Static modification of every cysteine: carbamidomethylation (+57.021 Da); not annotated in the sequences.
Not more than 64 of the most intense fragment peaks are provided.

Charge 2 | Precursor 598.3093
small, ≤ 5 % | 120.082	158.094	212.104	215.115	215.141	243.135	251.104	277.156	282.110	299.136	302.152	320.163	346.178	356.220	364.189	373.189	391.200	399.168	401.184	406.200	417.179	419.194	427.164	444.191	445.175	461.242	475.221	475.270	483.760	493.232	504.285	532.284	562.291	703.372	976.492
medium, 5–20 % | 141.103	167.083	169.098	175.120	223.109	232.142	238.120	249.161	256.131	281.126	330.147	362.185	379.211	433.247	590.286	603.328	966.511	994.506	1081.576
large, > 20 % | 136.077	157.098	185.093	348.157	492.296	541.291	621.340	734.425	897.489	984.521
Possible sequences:
1. (+43.01)-APSYIEIFGR (90%)
Modifications: carbamylation on the N-terminus
Theoretical neutral mass: 1194.6033 Da
Precursor mass error: +0.6 ppm
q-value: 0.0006
Annotated peaks: 120.082 = immonium F; 136.077 = immonium Y; 157.098 = int(PS-CO); 158.094 = y1-NH3+; 167.083 = int(PS-H2O); 175.120 = y1+; 185.093 = int(PS); 212.104 = b2+; 215.115 = y2-NH3+; 215.141 = int(IE-CO); 223.109 = int(SY-CO); 232.142 = y2+; 243.135 = int(IE); 249.161 = int(YI-CO); 251.104 = int(SY); 277.156 = int(YI); 281.126 = b3-H2O+; 299.136 = b3+; 330.147 = int(PSY-H2O); 346.178 = int(SYI-H2O); 348.157 = int(PSY); 356.220 = int(IEI); 362.185 = y3-NH3+; 364.189 = int(SYI); 379.211 = y3+; 406.200 = int(YIE); 444.191 = b4-H2O+; 461.242 = int(PSYI); 475.270 = y4-NH3+; 483.760 = y8-H2O++; 492.296 = y4+; 493.232 = int(SYIE); 532.284 = y9-H2O++; 541.291 = y9++; 590.286 = int(PSYIE); 603.328 = y5-H2O+; 621.340 = y5+; 703.372 = int(PSYIEI); 734.425 = y6+; 897.489 = y7+; 966.511 = y8-H2O+; 984.521 = y8+; 1081.576 = y9+

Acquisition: Protease for the digest: trypsin. Acquisition: HCD on Orbitrap Exploris 480.